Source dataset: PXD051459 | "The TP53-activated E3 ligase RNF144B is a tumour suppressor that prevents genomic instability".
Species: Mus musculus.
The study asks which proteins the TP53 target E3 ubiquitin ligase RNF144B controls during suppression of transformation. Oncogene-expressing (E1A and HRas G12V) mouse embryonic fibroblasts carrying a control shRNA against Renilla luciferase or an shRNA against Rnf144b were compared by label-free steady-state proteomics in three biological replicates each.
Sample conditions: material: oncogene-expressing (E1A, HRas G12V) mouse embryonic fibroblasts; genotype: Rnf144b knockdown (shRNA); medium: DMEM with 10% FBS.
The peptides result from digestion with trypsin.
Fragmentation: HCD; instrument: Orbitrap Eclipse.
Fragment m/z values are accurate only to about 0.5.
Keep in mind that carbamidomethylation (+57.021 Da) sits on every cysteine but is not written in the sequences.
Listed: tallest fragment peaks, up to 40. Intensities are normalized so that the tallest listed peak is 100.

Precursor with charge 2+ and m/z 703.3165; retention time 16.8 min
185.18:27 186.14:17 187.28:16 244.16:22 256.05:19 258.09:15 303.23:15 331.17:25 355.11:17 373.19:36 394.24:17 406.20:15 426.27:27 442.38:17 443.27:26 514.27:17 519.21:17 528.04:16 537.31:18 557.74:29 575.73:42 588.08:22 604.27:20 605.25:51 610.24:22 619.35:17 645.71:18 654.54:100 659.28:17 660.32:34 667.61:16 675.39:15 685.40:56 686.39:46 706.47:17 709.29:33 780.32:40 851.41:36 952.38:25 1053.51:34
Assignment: APSPTTAAGEESCK (near certain, 99%)
Molecular formula: C56H92N16O24S
Calculated monoisotopic mass: 1404.6191 Da
Precursor mass error: -0.5 ppm
Explained intensity: 29%
Backbone bonds with an ion: 8 of 13
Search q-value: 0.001
Neutral mass: 1404.618 Da
Residues whose order the peaks leave open: A1-P2, G9-E11, S12-K14
Marked peaks:
185.18 27 ?
186.14 17 ?
187.28 16 ?
244.16 22 ?
256.05 19 b3+
258.09 15 ?
303.23 15 ?
331.17 25 ?
355.11 17 ?
373.19 36 ?
394.24 17 y3+
406.20 15 ?
426.27 27 a5+ or y8++
442.38 17 ?
443.27 26 ?
514.27 17 ?
519.21 17 ?
528.04 16 ?
537.31 18 b6-H2O+
557.74 29 ?
575.73 42 y11++
588.08 22 ?
604.27 20 ?
605.25 51 ?
610.24 22 ?
619.35 17 y12++
645.71 18 ?
654.54 100 ?
659.28 17 ?
660.32 34 ?
667.61 16 ?
675.39 15 ?
685.40 56 ?
686.39 46 ?
706.47 17 ?
709.29 33 y6+
780.32 40 y7+
851.41 36 y8+
952.38 25 y9+
1053.51 34 y10+